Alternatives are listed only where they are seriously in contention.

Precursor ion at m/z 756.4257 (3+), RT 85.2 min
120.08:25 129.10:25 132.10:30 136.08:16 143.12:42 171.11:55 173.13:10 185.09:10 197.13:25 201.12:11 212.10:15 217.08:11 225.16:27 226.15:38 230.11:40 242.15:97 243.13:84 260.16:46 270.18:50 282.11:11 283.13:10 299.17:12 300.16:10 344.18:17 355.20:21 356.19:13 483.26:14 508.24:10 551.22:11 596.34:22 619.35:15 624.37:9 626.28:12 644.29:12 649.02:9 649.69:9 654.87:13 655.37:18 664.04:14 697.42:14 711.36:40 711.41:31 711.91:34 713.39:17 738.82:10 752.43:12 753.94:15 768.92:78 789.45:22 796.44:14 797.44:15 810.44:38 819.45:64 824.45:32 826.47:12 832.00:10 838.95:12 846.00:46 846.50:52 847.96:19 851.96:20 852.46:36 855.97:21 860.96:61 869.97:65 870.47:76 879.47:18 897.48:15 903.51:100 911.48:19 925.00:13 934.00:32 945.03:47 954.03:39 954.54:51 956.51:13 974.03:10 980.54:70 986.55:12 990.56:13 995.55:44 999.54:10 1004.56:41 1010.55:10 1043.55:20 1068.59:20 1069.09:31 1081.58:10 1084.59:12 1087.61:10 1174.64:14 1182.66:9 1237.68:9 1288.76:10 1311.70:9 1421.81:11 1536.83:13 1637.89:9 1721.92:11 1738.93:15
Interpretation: GLVPKEGALDLSGLRAIDTTQL (near certain, 99%)
Molecular formula: C99H171N27O33
Monoisotopic mass: 2266.2533 Da
Intensity explained: 44%
Backbone bonds with an ion: 15 of 21
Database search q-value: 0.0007
Protein match: Phosphoenolpyruvate carboxykinase [GTP], mitochondrial (PCK2, Q16822)
Position in protein: 574-595
Organism: Homo sapiens
Neutral mass: 2266.255 Da
Order not shown by the fragments: G1-L2, P4-E6, G7-A8, L9-D10, L14-R15
Marked peaks:
132.10: y1
260.16: y2
1087.61: y10
1174.64: y11
999.54: y19^2+
171.11: b2
270.18: b3
624.37: b6
752.43: b8
980.54: b10
1237.68: b13
753.94: b15^2+
789.45: b16^2+
846.00: b17^2+
903.51: b18^2+
954.03: b19^2+
1004.56: b20^2+
1068.59: b21^2+
242.15: y2-H2O
243.13: y2-NH3
344.18: y3-NH3
945.03: b19-H2O^2+
995.55: b20-H2O^2+
143.12: a2
300.16: ALD internal
355.20: PKE internal
483.26: PKEGA internal
596.34: PKEGAL internal
846.50: b17^2+ isotope
954.54: b19^2+ isotope
1069.09: b21^2+ isotope

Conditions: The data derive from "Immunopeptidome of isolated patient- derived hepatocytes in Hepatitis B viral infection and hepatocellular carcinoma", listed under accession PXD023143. The sample derives from Homo sapiens. The sample: extract: HLA-I bound peptides (immunoprecipitation). No protease step here; the peptides were measured undigested. Acquisition details: instrument Orbitrap Fusion Lumos, fragmentation HCD.